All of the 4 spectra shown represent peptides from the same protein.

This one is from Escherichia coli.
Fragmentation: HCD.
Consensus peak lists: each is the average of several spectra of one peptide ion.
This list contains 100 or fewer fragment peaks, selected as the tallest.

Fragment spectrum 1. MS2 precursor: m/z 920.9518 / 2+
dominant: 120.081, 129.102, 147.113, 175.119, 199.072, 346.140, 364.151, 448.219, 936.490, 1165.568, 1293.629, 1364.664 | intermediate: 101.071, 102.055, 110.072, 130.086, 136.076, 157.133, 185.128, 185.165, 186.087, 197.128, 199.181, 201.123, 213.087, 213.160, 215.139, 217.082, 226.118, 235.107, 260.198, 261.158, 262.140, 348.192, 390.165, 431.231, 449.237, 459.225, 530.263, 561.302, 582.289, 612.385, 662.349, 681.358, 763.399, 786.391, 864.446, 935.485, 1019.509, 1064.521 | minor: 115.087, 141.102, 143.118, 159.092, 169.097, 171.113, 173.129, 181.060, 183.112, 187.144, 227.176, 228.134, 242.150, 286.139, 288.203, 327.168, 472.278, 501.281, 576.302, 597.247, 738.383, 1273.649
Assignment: ESFLAGATEATTTLWDK
Estimated probability: 99%
Fragment matches:
ion	m/z
a1	102.055
imm(F)	120.081
y1-H2O	129.102
y1-NH3	130.086
y1	147.113
int. LA-CO	157.133
imm(W)	159.092
int. LA	185.128
int. TL-CO	187.144
int. TL-H2O	197.128
b2-H2O	199.072
int. TL	215.139
b2	217.082
int. SF	235.107
int. LAG	242.150
int. FL	261.158
y2	262.140
b3-H2O	346.140
int. SFL	348.192
b3	364.151
y3	448.219
b4-H2O	459.225
b5-H2O	530.263
y4	561.302
y5	662.349
y6	763.399
y7	864.446
y8	935.485
y9	1064.521
y10	1165.568
y12	1293.629
y13	1364.664

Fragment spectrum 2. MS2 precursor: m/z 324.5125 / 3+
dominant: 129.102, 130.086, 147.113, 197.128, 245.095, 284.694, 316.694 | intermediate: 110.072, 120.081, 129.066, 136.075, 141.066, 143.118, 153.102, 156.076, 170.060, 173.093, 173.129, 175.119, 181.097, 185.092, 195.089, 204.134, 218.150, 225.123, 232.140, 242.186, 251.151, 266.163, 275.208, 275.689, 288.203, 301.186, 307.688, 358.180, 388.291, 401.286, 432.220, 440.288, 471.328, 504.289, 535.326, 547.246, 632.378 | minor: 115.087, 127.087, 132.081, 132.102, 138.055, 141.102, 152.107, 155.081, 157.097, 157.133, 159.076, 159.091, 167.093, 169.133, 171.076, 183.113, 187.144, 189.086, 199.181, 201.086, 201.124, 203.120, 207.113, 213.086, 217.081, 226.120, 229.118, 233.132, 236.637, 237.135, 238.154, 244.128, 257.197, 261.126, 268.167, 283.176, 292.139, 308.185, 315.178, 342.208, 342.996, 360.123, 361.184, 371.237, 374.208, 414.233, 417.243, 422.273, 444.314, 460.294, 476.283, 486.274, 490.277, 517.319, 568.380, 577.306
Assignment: E(pyro)LDPM(ox)IKK
Estimated probability: 99%
Fragment matches:
ion	m/z
y1-H2O	129.102
y1-NH3	130.086
y1	147.113
a2	197.128
b2-H2O	207.113
b2	225.123
y2-H2O	257.197
y4²⁺	268.167
y2	275.208
y5-CH4SO²⁺	284.694
y5²⁺	316.694
y6-CH4SO²⁺	342.208
int. PM(ox)I	358.180
int. DPM(ox)	360.123
y6²⁺	374.208
y3	388.291
y4-CH4SO	471.328
int. PM(ox)IK	486.274
y4-H2O	517.319
y4	535.326
y5-CH4SO	568.380
y5	632.378

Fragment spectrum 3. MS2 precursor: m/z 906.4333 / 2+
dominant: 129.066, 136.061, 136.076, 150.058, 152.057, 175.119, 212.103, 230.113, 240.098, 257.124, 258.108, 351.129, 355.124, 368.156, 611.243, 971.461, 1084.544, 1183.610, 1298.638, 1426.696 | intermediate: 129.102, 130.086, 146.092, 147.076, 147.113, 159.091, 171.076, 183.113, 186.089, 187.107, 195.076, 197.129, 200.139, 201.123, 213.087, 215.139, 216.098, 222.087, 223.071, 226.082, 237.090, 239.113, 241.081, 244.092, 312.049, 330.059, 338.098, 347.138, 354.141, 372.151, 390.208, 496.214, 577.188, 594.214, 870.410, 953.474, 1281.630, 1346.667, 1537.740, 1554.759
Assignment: EQQQDVITRTFTQSM
Estimated probability: 99%
Fragment matches:
ion	m/z
y1	150.058
int. IT-H2O	197.129
int. IT	215.139
int. QS	216.098
a2	230.113
y2	237.090
b2-H2O	240.098
b2-NH3	241.081
int. QD	244.092
int. QQ	257.124
b2	258.108
y3-H2O	347.138
b3-H2O	368.156
int. QQD	372.151
b4-H2O	496.214
b5-H2O	611.243
y7	870.410
y8	971.461
y9	1084.544
y10	1183.610
y11	1298.638
b11	1346.667
y12	1426.696
y13-NH3	1537.740
y13	1554.759

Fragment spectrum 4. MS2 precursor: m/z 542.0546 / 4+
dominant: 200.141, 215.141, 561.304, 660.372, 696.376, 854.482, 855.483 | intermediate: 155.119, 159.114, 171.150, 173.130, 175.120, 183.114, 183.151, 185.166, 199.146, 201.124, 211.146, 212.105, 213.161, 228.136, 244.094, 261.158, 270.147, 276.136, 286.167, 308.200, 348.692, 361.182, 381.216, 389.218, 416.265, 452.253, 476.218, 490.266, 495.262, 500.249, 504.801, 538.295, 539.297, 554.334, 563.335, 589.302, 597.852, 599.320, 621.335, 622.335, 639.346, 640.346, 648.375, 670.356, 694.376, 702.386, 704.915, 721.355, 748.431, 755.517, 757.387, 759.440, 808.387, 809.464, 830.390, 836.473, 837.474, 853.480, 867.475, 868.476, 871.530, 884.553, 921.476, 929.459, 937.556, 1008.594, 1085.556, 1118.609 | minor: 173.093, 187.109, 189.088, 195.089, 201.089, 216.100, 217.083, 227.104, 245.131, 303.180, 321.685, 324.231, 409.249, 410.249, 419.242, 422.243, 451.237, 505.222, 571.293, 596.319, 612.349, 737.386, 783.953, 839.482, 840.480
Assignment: DQKGAVASLTSVAKLPFAYAK
Estimated probability: 99%
Fragment matches:
ion	m/z
y2-H2O	200.141
y2-NH3	201.124
a2	216.100
int. GAV	228.136
b2	244.094
y6²⁺	348.692
y3	381.216
y4	452.253
b5	500.249
y9²⁺	504.801
y10²⁺	554.334
y11²⁺	597.852
b6	599.320
y12²⁺	648.375
b7	670.356
y6	696.376
y13²⁺	704.915
y14²⁺	748.431
b8	757.387
b16²⁺	783.953
y7	809.464
y8	937.556
y9	1008.594

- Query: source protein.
  Formate acetyltransferase 1 (pflB, P09373).

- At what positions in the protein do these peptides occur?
  ESFLAGATEATTTLWDK (41-57), ELDPMIKK (129-136), DQKGAVASLTSVAKLPFAYAK (641-661), EQQQDVITRTFTQSM (746-760).

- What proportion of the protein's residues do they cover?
  The sequence coverage is 61 of 760 residues, equal to 8%.